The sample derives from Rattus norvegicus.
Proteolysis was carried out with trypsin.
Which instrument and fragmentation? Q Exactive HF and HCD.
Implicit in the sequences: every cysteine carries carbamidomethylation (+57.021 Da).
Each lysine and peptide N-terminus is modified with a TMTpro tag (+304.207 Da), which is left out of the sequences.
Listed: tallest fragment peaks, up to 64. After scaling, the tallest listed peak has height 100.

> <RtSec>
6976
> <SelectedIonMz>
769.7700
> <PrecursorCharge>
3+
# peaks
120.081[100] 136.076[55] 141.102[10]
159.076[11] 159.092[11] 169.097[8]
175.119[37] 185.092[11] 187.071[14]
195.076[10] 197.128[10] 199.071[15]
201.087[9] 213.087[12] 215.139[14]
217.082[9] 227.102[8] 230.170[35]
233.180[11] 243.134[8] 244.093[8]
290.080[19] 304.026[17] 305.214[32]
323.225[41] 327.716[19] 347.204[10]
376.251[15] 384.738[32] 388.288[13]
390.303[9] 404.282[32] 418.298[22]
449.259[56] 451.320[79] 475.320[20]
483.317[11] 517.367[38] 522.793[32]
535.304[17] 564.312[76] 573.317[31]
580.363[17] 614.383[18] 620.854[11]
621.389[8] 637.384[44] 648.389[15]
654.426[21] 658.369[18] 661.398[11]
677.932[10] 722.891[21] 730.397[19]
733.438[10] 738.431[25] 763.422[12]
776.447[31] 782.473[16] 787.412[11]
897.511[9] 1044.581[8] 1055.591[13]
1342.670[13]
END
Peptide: IKDYLLMEEEFIR, 98%
PTMs: only the fixed ones | Monoisotopic mass: 2306.2841 Da | Mass error: +1.7 ppm | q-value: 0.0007 | Protein: 26S proteasome regulatory subunit 4 (Psmc1, P62193) | Protein positions: 68-80 | Organism: Rattus norvegicus
Interpreted peaks: 175.12 is y1; 564.31 is y4; 1342.67 is y10; 418.30 is b1; 483.32 is b3²⁺; 621.39 is b5²⁺; 677.93 is b6²⁺; 390.30 is a1; 120.08 is imm F; 136.08 is imm Y; 305.21 is intact tag
Likely also present: VIHNEFTLGEECELETMTGEK, charge 4, m/z 769.39; its peaks: 451.32 is y1; 517.37 is b2; 580.36 is y2; 637.38 is y3; 654.43 is b3; 738.43 is y4; 897.51 is b5; 1044.58 is b6